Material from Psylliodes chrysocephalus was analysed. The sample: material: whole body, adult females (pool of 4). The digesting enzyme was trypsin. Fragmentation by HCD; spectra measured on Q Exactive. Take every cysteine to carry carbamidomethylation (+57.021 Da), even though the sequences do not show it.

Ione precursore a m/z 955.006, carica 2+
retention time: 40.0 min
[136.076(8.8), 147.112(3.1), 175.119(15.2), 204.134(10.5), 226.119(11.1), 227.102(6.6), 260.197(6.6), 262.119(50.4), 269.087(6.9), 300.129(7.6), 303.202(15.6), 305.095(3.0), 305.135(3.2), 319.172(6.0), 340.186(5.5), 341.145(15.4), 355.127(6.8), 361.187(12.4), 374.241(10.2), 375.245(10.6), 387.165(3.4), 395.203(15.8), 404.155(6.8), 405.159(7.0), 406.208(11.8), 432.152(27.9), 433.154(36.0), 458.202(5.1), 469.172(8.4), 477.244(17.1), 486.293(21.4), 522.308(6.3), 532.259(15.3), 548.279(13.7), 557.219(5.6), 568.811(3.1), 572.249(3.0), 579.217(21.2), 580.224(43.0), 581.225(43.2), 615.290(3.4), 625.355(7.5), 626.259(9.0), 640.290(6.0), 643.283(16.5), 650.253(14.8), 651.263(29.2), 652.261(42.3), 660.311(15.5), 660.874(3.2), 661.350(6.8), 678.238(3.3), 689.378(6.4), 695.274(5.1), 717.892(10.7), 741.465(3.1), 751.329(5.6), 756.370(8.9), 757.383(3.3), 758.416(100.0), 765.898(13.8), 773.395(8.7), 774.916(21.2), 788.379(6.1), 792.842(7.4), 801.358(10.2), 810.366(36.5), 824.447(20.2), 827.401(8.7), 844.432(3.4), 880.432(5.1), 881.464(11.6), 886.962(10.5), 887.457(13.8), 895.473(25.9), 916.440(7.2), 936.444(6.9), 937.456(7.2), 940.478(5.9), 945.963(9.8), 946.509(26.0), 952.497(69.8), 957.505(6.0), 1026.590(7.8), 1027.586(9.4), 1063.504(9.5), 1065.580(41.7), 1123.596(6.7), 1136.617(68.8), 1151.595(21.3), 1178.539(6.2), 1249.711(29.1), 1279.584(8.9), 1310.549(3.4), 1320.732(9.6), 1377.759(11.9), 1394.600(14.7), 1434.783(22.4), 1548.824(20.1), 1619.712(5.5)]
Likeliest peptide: FNVNGGAIALGHPLAASGSR (high)
Modifications: none; Formula: C83H133N27O25; Monoisotopic mass: 1907.9966 Da; Matched intensity: 47%; Bond coverage: 17 of 19; Source protein: Mitochondrial 3-ketoacyl-coa thiolase (PSYICH_LOCUS5255, A0A9P0CQI2); Species: Psylliodes chrysocephalus; Residues whose order the peaks leave open: P13-L14, G18-S19
Marked peaks:
| m/z | ion |
|---|---|
| 175.119 | y1+ |
| 262.119 | b2+ |
| 300.129 | int(NGGA) |
| 319.172 | y3+ |
| 361.187 | b3+ |
| 406.208 | y4+ |
| 458.202 | b4-NH3+ |
| 477.244 | y5+ |
| 548.279 | y6+ |
| 568.811 | y12++ |
| 572.249 | b6-NH3+ |
| 625.355 | y13++ |
| 643.283 | b7-NH3+ |
| 660.311 | b7+ |
| 660.874 | y14++ |
| 689.378 | y15++ |
| 717.892 | y16++ |
| 756.370 | b8-NH3+ |
| 758.416 | y8+ |
| 773.395 | b8+ |
| 774.916 | y17++ |
| 827.401 | b9-NH3+ |
| 844.432 | b9+ |
| 881.464 | y19++ |
| 895.473 | y9+ |
| 952.497 | y10+ |
| 1065.580 | y11+ |
| 1123.596 | a12+ |
| 1136.617 | y12+ |
| 1151.595 | b12+ |
| 1249.711 | y13+ |
| 1320.732 | y14+ |
| 1377.759 | y15+ |
| 1434.783 | y16+ |
| 1548.824 | y17+ |